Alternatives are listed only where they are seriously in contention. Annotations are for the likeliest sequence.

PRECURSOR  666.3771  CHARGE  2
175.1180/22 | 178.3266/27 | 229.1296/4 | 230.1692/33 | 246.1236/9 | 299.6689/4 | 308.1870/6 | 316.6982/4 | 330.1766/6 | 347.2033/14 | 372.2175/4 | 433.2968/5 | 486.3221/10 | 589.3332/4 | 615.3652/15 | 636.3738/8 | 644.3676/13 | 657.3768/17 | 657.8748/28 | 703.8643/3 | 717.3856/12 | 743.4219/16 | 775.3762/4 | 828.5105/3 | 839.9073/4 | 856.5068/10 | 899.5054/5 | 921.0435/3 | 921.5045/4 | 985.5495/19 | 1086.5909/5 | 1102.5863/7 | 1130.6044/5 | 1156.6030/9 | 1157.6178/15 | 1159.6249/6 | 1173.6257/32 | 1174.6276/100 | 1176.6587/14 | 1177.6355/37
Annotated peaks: 175.1180 y1, 229.1296 y2-NH3, 230.1692 tag ion, 330.1766 y3-NH3, 347.2033 y3, 372.2175 b4(2+), 486.3221 b2, 589.3332 y5, 615.3652 b3, 657.3768 parent-H2O(2+), 717.3856 y6, 743.4219 b4, 828.5105 a5, 856.5068 b5, 985.5495 b6, 1086.5909 b7
Match: K(tmt)QEQLETAR, probability 60%; else (tmt)-KQEQLETAR, probability 30%
Too few site-determining ions to place the modification firmly.
Protein match: Glycerol-3-phosphate dehydrogenase, mitochondrial (GPD2, P43304)
Organism: Homo sapiens

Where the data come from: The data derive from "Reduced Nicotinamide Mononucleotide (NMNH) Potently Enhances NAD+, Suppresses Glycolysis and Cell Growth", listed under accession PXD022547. The sample is from Homo sapiens. Proteins were proteolysed with trypsin. Acquired on Orbitrap Fusion Lumos with HCD.